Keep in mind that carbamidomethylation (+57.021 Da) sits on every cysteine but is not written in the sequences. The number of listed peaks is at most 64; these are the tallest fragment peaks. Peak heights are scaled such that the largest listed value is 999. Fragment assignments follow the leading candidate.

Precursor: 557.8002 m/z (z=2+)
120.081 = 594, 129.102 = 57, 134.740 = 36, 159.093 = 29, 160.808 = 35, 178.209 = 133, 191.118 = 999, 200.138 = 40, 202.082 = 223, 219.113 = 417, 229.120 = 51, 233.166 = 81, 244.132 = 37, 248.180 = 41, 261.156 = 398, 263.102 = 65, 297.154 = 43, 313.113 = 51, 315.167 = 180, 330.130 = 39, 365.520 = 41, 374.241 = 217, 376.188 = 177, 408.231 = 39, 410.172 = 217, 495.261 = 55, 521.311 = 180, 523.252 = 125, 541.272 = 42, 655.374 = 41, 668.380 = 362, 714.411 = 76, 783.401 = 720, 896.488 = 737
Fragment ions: 261.156 [y2 +NK] | 374.241 [y3 +I] | 521.311 [y4 +F] | 668.380 [y5 +F] | 783.401 [y6 +D] | 896.488 [y7 +I] | 219.113 [b2 +AF] | 129.102 [y1-H2O] | 244.132 [y2-NH3] | 191.118 [a2] | 229.120 [int. ID] | 263.102 [int. DF] | 376.188 [int. FID] | 408.231 [int. FFI] | 410.172 [int. DFF] | 523.252 [int. FIDF] | 120.081 [imm F]
Call: AFIDFFINK (99%)
Calculated mass: 1113.5859 Da; Precursor mass error: -0.0 ppm; Intensity explained: 82%; Organism: Trichoplusia ni; Precursor neutral mass: 1113.586 Da; Residues whose order the peaks leave open: A1-F2, N8-K9

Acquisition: The study covers Spodoptera frugiperda and Trichoplusia ni. Proteins were digested with trypsin. Fragments with a clear isotope pattern were recalculated as singly charged ions.